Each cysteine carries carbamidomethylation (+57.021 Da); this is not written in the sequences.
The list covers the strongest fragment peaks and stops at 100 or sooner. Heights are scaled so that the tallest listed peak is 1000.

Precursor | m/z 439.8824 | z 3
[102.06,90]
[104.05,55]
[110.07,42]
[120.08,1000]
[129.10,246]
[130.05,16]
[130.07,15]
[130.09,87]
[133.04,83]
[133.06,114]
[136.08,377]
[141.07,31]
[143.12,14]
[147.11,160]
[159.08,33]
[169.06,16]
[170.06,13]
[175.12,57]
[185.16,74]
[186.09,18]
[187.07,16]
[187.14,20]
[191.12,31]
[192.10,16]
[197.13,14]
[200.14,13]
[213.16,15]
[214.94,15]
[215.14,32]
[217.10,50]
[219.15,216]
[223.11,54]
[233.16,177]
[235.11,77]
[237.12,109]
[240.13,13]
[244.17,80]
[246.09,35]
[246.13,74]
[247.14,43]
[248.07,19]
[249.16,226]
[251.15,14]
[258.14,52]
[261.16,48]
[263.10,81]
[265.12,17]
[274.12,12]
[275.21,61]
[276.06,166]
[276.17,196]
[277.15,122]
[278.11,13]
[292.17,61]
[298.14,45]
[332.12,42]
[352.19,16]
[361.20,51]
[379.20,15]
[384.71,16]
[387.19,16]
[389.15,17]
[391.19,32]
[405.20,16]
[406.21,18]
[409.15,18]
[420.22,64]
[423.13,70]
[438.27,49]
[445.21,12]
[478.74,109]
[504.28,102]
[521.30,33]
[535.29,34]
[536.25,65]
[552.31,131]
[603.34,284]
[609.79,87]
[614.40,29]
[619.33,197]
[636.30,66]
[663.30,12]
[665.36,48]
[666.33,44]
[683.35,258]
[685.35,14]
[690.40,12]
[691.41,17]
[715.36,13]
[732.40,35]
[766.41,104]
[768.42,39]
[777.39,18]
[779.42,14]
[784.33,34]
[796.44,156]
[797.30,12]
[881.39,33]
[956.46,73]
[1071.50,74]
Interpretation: VFDCIMNYKK
Conf.: very strong
Elemental formula: C59H92N14O16S2; Monoisotopic mass: 1316.6257 Da; Precursor mass error: -0.3 ppm; Cleavages seen: 9 of 9; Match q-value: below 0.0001; From protein: Tr-type G domain-containing protein (A0A7M7G7I0); Residues: 286-295; Species: Nasonia vitripennis; Observed mass: 1316.625 Da; Order not shown by the fragments: none
Peaks accounted for:
147.11	y1
275.21	y2
438.27	y3
552.31	y4
683.35	y5
796.44	y6
956.46	y7
478.74	y7²⁺
1071.50	y8
536.25	y8²⁺
609.79	y9²⁺
247.14	b2
129.10	y1-H2O
130.09	y1-NH3
535.29	y4-NH3
666.33	y5-NH3
779.42	y6-NH3
219.15	a2
235.11	internal-FD-CO
246.09	internal-MN
246.13	internal-CI-CO
248.07	internal-DC-CO
263.10	internal-FD
274.12	internal-CI
276.06	internal-DC
278.11	internal-NY
292.17	internal-YK
389.15	internal-DCI
406.21	internal-NYK
409.15	internal-MNY
423.13	internal-FDC
104.05	immonium M
120.08	immonium F
133.04	immonium C(cam)
136.08	immonium Y

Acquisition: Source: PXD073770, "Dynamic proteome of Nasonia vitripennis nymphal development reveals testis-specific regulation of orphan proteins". Source organism: Nasonia vitripennis. The digesting enzyme was trypsin. The experiment used Q Exactive HF as its mass spectrometer.